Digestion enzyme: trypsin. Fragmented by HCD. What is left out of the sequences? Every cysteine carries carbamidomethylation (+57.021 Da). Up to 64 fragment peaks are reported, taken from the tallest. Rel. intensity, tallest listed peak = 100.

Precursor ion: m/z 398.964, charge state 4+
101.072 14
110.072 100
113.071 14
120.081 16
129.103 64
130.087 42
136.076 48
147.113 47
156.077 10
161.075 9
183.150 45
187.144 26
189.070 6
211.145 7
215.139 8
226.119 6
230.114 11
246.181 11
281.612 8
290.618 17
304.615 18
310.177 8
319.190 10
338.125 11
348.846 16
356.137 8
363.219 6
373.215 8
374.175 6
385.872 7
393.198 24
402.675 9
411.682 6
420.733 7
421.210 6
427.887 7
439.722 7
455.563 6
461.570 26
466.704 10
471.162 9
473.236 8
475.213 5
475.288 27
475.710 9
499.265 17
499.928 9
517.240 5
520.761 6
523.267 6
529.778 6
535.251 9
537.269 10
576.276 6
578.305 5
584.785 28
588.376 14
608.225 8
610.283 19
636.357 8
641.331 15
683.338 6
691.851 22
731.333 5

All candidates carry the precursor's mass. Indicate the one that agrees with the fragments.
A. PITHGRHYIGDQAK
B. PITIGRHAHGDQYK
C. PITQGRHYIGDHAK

Final answer: B, PITIGRHAHGDQYK.

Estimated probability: 0.99
Peaks accounted for: 110.072 is imm. H | 129.103 is y1-H2O | 136.076 is imm. Y | 147.113 is y1 | 183.150 is a2 | 130.087 is y1-NH3 | 584.785 is y10²⁺ | 461.570 is y12³⁺ | 187.144 is internal IT-CO | 691.851 is y12²⁺ | 610.283 is y5 | 499.265 is y13³⁺ | 641.331 is y11²⁺ | 101.072 is imm. Q | 535.251 is y4-H2O | 215.139 is internal IT | 310.177 is y2 | 211.145 is b2 | 427.887 is y11³⁺ | 385.872 is b11³⁺ | 374.175 is y6²⁺ | 576.276 is y10-NH3²⁺ | 421.210 is y3-NH3 | 683.338 is y12-NH3²⁺ | 578.305 is b11²⁺